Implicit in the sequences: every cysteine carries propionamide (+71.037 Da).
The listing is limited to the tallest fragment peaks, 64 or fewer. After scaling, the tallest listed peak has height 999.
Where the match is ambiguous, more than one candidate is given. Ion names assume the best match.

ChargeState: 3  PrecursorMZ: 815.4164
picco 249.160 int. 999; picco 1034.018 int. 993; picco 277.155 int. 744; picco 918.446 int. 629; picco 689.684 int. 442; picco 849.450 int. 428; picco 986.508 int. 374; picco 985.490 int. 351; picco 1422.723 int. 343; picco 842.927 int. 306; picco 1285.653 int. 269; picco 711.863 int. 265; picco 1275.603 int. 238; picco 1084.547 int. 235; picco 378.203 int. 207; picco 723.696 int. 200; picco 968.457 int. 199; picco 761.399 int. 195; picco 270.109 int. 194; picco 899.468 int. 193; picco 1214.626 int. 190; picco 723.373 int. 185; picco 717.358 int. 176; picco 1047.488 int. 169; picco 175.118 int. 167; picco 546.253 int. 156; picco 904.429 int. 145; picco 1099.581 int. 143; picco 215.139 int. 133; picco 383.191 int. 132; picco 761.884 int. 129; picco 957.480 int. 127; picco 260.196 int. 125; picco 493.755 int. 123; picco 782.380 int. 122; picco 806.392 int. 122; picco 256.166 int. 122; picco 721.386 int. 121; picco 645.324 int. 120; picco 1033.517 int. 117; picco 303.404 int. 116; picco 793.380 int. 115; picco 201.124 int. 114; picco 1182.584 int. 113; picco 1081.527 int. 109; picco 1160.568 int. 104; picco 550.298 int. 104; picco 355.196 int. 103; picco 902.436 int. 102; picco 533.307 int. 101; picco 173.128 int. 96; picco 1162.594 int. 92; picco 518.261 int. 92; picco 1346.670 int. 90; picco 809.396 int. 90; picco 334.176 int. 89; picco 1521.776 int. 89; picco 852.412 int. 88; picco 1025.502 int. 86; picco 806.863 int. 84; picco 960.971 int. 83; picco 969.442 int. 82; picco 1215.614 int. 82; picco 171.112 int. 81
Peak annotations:
260.20,y2
533.31,y4
721.39,y6
849.45,y8
986.51,y9
493.76,y9^2
1099.58,y10
550.30,y10^2
1214.63,y11
1285.65,y12
1422.72,y13
711.86,y13^2
1521.78,y14
761.40,y14^2
842.93,y15^2
899.47,y16^2
985.49,y18^2
1034.02,y19^2
689.68,y19^3
1084.55,y20^2
277.16,b2
378.20,b3
1025.50,y19-NH3^2
249.16,a2
809.40,precursor-H2O^3
215.14,internal-LT
270.11,internal-PGD
383.19,internal-PGDI
546.25,internal-PGDIY
645.32,internal-PGDIYV
ID: YLTPGDIYVHADLHGATSCVIK 99%
Modified residues: only the fixed ones; Chemical formula: C110H170N28O33S; Calculated monoisotopic mass: 2443.2206 Da; Mass error: +2.8 ppm; Bonds covered: 15 of 21; Protein match: Ribosome quality control complex subunit NEMF (NEMF, O60524); Residues: 557-578; Precursor neutral mass: 2443.227 Da

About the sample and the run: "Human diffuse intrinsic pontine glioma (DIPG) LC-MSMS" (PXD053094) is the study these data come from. Source organism: Homo sapiens. Sample conditions: material: anti-Flag immunoprecipitate from whole-cell lysate; extract: Flag affinity pull-down, SDS-PAGE gel bands. The digest was prepared with trypsin. Spectra were acquired by HCD fragmentation; the instrument was Q Exactive HF.